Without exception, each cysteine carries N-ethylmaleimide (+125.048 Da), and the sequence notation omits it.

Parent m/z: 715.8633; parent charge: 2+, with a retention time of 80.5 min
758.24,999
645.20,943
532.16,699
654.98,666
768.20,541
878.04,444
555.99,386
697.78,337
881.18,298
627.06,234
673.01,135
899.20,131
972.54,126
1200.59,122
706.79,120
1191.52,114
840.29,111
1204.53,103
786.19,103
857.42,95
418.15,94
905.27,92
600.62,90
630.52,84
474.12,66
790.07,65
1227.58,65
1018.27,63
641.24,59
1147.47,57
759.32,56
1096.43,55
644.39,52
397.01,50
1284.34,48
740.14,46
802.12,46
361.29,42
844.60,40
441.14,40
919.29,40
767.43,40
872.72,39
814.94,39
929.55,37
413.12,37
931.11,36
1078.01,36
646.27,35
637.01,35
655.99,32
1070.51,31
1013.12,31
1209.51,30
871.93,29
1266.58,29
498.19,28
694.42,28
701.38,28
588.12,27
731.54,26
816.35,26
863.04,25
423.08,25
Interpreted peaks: 418.15 y4 | 532.16 y5 +N | 645.20 y6 +I | 758.24 y7 +I | 857.42 y8 +V | 972.54 y9 +D | 1200.59 y10 +C | 600.62 y10 2+ | 673.01 b5 | 786.19 b6 +I | 899.20 b7 +I | 1227.58 b10 +NTL | 840.29 y8-NH3 | 441.14 b3-H2O | 555.99 b4-H2O | 654.98 b5-H2O | 768.20 b6-H2O | 881.18 b7-H2O | 1096.43 b9-H2O | 1209.51 b10-H2O | 1266.58 b11-H2O | 706.79 prec-H2O 2+ | 646.27 y6 isotope | 655.99 b5-H2O isotope | 759.32 y7 isotope
Peptide call: ETCDVIINTLGK
Confidence in the match: 99%
Mods: only the fixed ones | Formula: C61H103N15O22S | Bonds covered: 8 of 11 | Order not fixed by the main ion series: E1-T2, T9-L10, G11-K12

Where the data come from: Proteins were digested with trypsin. For these measurements the instrument was Orbitrap Fusion Lumos and fragmentation was done by CID. MS2 resolution: low (0.5 m/z tolerance).